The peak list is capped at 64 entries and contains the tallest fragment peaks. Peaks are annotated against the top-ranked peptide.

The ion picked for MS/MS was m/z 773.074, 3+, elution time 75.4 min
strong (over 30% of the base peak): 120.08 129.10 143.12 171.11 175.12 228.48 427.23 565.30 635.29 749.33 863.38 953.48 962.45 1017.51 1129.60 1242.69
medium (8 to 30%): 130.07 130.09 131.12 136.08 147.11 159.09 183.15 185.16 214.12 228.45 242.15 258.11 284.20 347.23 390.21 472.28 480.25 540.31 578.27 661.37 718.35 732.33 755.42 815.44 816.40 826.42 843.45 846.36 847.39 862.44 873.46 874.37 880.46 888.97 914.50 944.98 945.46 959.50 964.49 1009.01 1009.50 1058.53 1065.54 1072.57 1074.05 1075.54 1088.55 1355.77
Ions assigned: [(863.38, "y8"), (1129.60, "b10"), (143.12, "a2"), (175.12, "y1"), (962.45, "y9"), (171.11, "b2"), (749.33, "y7"), (120.08, "imm(F)"), (635.29, "y6"), (1242.69, "b11"), (1017.51, "y18++"), (953.48, "y17++"), (565.30, "b10++"), (1075.54, "y10"), (1074.05, "y19++"), (1355.77, "b12"), (242.15, "internal-LQ"), (1009.50, "y18-NH3++ iso1"), (846.36, "y8-NH3"), (888.97, "y16++"), (1065.54, "y19-NH3++"), (578.27, "y5"), (1009.01, "y18-NH3++"), (258.11, "internal-QE"), (880.46, "y16-NH3++"), (390.21, "y3"), (964.49, "b18++"), (284.20, "b3"), (944.98, "y17-NH3++"), (815.44, "y15++"), (214.12, "internal-VN")]
Matches: {"AVLQEFGRIDILVNNGGMSQR": 0.99}
PTMs: none | Formula: C99H165N31O31S | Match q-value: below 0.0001 | Observed mass: 2316.200 Da

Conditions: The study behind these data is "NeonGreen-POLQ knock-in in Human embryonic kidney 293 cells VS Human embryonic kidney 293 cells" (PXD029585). Species: Homo sapiens. Experimental condition: strain: HEK-293T; material: nuclear extract; extract: mNeonGreen-Trap immunoprecipitation. enzyme=trypsin. Instrument: Orbitrap Exploris 480, HCD.